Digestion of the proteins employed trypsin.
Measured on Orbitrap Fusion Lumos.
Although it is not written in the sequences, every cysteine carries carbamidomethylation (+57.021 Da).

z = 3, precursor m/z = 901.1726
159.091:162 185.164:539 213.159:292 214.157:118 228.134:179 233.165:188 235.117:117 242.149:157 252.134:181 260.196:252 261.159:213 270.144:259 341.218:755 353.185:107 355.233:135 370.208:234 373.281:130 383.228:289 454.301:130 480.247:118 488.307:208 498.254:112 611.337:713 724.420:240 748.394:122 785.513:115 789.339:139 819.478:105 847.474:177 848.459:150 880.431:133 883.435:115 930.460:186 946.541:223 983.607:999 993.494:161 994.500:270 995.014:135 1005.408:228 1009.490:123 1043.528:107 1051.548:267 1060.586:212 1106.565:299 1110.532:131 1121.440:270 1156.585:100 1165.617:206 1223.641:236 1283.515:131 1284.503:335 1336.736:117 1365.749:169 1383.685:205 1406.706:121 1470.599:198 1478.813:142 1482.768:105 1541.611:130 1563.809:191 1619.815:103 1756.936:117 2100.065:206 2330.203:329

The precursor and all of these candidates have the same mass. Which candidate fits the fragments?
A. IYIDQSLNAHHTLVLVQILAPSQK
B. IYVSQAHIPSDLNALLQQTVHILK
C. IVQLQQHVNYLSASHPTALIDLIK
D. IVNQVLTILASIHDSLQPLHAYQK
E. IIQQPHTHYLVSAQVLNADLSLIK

Select C (IVQLQQHVNYLSASHPTALIDLIK). For the b and y ions, the match counts are 1 for A, 2 for B, 14 for C, 1 for D and 3 for E.

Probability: 99%
Explained peaks: {"185.16": "a(2)", "213.16": "b(2)", "252.13": "int(PTA-H2O)", "260.20": "y(2)", "270.14": "int(PTA)", "341.22": "b(3)", "370.21": "int(QLQ)", "373.28": "y(3)", "383.23": "int(PTAL)", "454.30": "b(4)", "488.31": "y(4)", "611.34": "int(PTALID)", "785.51": "y(7)", "819.48": "a(7)", "847.47": "b(7)", "946.54": "b(8)", "983.61": "y(9)", "1060.59": "b(9)", "1156.59": "b(21)-NH3(2+)", "1223.64": "b(10)", "1336.74": "b(11)", "1365.75": "y(13)", "1563.81": "b(14)-H2O"}